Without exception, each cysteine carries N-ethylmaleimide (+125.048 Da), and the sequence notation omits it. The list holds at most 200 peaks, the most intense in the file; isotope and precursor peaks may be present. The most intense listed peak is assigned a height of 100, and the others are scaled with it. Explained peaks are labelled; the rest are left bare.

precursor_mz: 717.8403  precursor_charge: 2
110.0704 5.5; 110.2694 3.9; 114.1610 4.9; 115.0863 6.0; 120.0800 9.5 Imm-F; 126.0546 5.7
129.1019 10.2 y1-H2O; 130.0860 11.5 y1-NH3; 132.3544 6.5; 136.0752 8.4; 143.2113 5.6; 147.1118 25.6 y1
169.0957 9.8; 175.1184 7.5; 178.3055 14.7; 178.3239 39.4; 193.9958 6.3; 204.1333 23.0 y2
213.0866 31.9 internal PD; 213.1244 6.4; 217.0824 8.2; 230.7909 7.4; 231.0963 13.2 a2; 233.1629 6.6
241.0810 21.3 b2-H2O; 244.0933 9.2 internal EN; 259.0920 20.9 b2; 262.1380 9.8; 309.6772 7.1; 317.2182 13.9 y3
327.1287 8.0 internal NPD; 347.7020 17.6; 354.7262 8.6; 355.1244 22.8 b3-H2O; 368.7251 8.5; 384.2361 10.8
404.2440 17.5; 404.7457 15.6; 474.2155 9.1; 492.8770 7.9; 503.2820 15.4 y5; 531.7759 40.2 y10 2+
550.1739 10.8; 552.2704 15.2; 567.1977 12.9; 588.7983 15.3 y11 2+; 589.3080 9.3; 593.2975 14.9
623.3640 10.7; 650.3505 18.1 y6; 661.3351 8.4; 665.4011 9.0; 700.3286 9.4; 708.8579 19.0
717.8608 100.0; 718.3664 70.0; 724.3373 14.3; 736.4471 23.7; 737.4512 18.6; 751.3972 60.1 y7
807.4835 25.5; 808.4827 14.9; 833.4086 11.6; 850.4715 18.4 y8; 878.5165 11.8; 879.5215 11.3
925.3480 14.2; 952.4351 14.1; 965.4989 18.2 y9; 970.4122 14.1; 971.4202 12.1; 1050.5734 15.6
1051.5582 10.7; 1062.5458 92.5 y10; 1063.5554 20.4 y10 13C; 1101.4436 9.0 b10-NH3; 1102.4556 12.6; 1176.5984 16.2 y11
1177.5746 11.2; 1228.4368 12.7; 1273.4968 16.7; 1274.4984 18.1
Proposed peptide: EENPDVTFGEIGK [99%]
Modifications: none
Precursor mass error: -1.0 ppm
Backbone bonds with an ion: 10 of 12
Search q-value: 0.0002
Residues whose order the peaks leave open: G9-E10

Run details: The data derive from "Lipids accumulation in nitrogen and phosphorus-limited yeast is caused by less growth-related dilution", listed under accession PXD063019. Species in the dataset: Yarrowia lipolytica and Rhodotorula toruloides. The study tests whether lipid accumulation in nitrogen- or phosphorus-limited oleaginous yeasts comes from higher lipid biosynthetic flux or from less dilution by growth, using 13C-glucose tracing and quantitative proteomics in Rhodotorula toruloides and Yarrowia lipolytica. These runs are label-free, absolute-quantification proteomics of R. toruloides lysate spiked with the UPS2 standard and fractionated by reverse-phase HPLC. Sample conditions: strain: IFO0880; material: cells; method: label-free data-dependent acquisition, Orbitrap Fusion Lumos. Digestion of the proteins employed trypsin. Fragmentation: HCD.